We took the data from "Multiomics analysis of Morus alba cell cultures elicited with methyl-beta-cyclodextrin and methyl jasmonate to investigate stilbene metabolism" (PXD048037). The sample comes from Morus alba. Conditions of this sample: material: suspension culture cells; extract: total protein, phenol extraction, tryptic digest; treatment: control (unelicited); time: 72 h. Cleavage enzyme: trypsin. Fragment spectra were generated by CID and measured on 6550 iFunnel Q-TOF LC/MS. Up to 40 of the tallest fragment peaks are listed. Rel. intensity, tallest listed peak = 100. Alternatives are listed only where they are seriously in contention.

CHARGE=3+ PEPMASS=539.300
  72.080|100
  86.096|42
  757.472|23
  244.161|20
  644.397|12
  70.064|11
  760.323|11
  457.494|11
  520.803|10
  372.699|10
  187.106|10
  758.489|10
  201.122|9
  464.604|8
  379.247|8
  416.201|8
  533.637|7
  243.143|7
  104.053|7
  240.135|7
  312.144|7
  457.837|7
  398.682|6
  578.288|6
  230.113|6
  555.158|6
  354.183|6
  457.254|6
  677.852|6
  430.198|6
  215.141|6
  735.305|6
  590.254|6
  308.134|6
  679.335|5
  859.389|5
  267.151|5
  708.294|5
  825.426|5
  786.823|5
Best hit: VSAAMENGVLTVTVPK - strong
Calculated monoisotopic mass: 1614.8651 Da
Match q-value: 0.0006
Source protein: SHSP domain-containing protein (L484_006034, W9QP55)
Neutral mass: 1614.878 Da
Order not shown by the fragments: V1-S2, A3-G8, T11-V14, P15-K16
Peak identities: y2 at 244.161, y6 at 644.397, y7 at 757.472, y7^2+ at 379.247, b2 at 187.106, b8 at 760.323, b9 at 859.389, b3-H2O at 240.135, int. TV at 201.122, int. SAA at 230.113, Imm-P at 70.064, Imm-V at 72.080, Imm-L/I at 86.096, Imm-M at 104.053